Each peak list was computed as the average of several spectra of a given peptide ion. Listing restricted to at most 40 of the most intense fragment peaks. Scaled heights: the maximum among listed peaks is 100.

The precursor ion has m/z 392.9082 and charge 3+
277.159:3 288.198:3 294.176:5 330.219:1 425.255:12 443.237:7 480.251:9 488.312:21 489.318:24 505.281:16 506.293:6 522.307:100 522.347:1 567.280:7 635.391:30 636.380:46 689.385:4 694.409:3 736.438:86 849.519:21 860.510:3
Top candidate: VDLITIPHLR
Confidence: almost certain
Modifications: none
Molecular formula: C54H93N15O14
Calculated mass: 1175.7026 Da
Backbone bonds with an ion: 6 of 9
Stretches of unproven order: V1-L3, L9-R10
Peaks accounted for: 288.198 [y2]; 425.255 [y3]; 443.237 [internal DLIT]; 505.281 [y4-NH3]; 506.293 [y4-NH3 13C]; 522.307 [y4]; 635.391 [y5]; 736.438 [y6]; 849.519 [y7]

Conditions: Source species: Zea mays. Fragmentation was done with CID.